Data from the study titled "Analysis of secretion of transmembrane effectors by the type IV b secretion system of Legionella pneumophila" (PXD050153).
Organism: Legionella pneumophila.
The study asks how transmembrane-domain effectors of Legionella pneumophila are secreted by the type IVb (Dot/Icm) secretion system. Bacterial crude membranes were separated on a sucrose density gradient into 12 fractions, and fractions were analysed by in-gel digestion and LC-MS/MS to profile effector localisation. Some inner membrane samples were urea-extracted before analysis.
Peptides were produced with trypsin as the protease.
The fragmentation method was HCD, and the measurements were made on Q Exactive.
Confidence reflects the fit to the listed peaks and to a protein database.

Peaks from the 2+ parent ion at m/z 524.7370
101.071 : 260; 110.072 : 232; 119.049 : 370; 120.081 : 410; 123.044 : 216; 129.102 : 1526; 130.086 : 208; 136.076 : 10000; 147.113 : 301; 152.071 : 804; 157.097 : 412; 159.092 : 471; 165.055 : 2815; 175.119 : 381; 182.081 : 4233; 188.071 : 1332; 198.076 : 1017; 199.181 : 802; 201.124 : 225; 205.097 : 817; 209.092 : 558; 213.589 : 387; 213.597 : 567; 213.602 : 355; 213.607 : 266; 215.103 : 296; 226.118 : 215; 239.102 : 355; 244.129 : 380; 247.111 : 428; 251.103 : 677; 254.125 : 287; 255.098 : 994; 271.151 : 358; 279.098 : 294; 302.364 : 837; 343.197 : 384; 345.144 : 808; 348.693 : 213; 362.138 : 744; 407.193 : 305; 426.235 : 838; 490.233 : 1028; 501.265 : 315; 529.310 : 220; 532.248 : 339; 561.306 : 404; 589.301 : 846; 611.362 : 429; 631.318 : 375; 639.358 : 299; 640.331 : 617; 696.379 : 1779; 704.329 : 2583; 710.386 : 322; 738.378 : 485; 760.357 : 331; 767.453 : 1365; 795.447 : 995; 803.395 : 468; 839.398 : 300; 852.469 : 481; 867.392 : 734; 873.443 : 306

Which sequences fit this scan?
KDVM[+15.9949]VDYY
Conf.: firm

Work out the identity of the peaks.
136.08 -> imm(Y); 182.08 -> y1; 704.33 -> b6; 490.23 -> b4; 589.30 -> b5; 426.24 -> b4-CH4SO; 345.14 -> y2; 362.14 -> int(DVM[+15.9949]); 867.39 -> b7; 251.10 -> int(DY-CO); 640.33 -> b6-CH4SO; 803.40 -> b7-CH4SO; 247.11 -> int(VM[+15.9949]); 561.31 -> a5; 343.20 -> b3; 244.13 -> b2; 839.40 -> a7; 215.10 -> int(DV); 279.10 -> int(DY); 226.12 -> b2-H2O

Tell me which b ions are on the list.
b2, b3, b4, b5, b6 and b7.

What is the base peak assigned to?
The peak at m/z 136.076 comes from imm(Y), that is, the immonium ion of tyrosine.